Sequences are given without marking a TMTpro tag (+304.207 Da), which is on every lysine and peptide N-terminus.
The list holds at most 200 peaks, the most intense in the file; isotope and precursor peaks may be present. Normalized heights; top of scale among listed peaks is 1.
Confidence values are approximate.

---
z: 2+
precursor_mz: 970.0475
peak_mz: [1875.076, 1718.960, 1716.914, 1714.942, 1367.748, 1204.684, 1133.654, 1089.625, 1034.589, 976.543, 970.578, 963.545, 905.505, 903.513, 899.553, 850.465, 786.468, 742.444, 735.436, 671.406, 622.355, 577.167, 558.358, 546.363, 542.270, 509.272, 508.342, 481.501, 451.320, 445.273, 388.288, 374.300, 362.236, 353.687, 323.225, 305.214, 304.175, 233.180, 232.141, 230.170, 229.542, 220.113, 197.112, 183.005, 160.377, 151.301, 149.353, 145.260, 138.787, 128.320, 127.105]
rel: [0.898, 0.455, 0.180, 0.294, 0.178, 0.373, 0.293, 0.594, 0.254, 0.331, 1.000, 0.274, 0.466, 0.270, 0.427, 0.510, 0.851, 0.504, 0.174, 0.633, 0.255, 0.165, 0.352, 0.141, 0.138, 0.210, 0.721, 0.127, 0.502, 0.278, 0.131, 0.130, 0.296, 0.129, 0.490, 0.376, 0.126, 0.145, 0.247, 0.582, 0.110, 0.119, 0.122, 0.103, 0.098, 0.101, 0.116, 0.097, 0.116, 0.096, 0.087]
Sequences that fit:
* GM[Oxidation]LLDLAYAYGK | confident
Modifications: oxidation on M2
Theoretical neutral mass: 1938.0782 Da
Precursor mass error: +1.2 ppm
Explained intensity: 57%
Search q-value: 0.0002
Protein match: FAST kinase domain-containing protein 4 (Tbrg4, Q91YM4)
Organism: Mus musculus
Assigned peaks:
y1+	451.32
y2+	508.34
y3+	671.41
y4+	742.44
y5+	905.51
y6+	976.54
y7+	1089.63
b1+	362.24
b2+	509.27
b3+	622.36
b4+	735.44
b5+	850.47
b6+	963.55
b7+	1034.59
b2-CH4SO+	445.27
b3-CH4SO+	558.36
b5-CH4SO+	786.47
b6-CH4SO+	899.55
b8-CH4SO+	1133.65
b9-CH4SO+	1204.68
b10-CH4SO+	1367.75
intact tag	305.21

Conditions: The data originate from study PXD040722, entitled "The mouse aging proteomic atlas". Sampled organism(s): Mus musculus. Sample conditions: strain: C57BL/6J; genotype: wild type; mixed in run: ages 6, 15, 24 and 30 months. The digestion used trypsin. Mass spectrometer used: Orbitrap Fusion Lumos.